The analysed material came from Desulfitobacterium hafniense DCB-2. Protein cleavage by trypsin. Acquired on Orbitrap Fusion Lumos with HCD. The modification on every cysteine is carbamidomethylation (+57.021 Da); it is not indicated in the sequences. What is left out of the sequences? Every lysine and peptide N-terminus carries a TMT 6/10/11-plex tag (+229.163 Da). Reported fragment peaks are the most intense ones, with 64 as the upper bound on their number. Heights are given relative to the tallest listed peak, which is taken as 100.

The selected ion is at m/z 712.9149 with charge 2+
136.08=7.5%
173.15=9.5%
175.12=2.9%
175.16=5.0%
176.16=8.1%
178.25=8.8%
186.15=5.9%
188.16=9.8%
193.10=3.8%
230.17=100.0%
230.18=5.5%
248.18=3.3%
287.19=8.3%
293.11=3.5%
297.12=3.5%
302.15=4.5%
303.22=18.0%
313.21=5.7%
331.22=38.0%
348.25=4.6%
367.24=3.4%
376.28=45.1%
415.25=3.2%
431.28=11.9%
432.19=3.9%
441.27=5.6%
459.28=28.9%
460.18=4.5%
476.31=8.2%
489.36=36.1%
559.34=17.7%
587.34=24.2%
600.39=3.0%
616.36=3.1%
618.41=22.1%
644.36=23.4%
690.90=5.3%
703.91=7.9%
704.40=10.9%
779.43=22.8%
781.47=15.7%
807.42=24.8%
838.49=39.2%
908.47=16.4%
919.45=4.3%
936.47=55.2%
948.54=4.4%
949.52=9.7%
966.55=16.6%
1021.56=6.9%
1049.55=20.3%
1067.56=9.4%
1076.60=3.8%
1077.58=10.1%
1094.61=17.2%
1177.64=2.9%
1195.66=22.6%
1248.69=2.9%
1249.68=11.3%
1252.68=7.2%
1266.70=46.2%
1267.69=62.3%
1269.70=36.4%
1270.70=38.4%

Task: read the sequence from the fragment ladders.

Precursor: m/z 712.9149; charge: 2+; neutral mass: 1423.815 Da.

y series from the C-terminal end, starting value H2O + H+ (19.018):
y1 376.28: +357.26 = K(+229.16)
y2 489.36: +113.08 = L/I
y3 618.41: +129.05 = E
y4 781.47: +163.06 = Y
y5 838.49: +57.02 = G
y6 966.55: +128.06 = Q
y7 1094.61: +128.06 = Q
End of the y ladder to MH+: 330.21 = T with the terminal +229.16

b series, read from the N-terminus, starting from a proton (1.007):
b1 331.22: +330.21 = T with the terminal +229.16
b2 459.28: +128.06 = Q
b3 587.34: +128.06 = Q
b4 644.36: +57.02 = G
b5 807.42: +163.06 = Y
b6 936.47: +129.05 = E
b7 1049.55: +113.08 = L/I
Going from the last b ion to the whole peptide (MH+ minus water): 357.26 = K(+229.16)

The spectrum is assigned to TQQGYELK, calculated mass 1423.808 Da. Telling L from I takes more than these masses.

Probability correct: 99%
Peak annotations: {"230.17": "whole tag", "936.47": "b6", "376.28": "y1", "838.49": "y5", "331.22": "b1", "489.36": "y2", "459.28": "b2", "807.42": "b5", "587.34": "b3", "644.36": "b4", "779.43": "a5", "618.41": "y3", "1049.55": "b7", "303.22": "a1", "559.34": "a3", "1094.61": "y7", "966.55": "y6", "908.47": "a6", "781.47": "y4", "431.28": "a2", "704.40": "precursor-NH3(2+)", "1077.58": "y7-NH3", "949.52": "y6-NH3", "703.91": "precursor-H2O(2+)", "136.08": "Y immonium", "1021.56": "a7", "441.27": "b2-H2O", "948.54": "y6-H2O", "919.45": "b6-NH3", "1076.60": "y7-H2O", "293.11": "int(YE)", "616.36": "a4", "600.39": "y3-H2O"}